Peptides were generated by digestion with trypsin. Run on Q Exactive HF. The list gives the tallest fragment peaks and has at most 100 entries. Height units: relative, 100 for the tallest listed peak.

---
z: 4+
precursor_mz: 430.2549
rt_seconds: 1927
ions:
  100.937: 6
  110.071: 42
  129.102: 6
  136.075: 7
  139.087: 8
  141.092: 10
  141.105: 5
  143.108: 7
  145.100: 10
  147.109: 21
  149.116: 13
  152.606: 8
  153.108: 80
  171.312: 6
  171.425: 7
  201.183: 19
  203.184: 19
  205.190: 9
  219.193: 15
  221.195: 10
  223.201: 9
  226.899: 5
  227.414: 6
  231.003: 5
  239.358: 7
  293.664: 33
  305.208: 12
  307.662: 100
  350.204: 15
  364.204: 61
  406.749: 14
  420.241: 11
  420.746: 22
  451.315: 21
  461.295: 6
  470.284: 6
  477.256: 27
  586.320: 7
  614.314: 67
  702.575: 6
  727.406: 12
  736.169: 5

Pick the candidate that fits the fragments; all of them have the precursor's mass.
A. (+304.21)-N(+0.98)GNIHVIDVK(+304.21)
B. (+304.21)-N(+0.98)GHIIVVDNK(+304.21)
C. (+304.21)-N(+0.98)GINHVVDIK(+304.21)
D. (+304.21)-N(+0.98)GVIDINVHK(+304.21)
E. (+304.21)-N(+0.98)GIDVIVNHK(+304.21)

(+304.21)-N(+0.98)GHIIVVDNK(+304.21), listed as B.

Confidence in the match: 99%
Assigned peaks:
| m/z | ion |
|---|---|
| 307.662 | b3++ |
| 614.314 | b3 |
| 364.204 | b4++ |
| 110.071 | Imm-H |
| 477.256 | b2 |
| 420.746 | b5++ |
| 451.315 | y1 |
| 727.406 | b4 |
| 305.208 | tag ion |
| 420.241 | b1 |
| 586.320 | a3 |
| 470.284 | b6++ |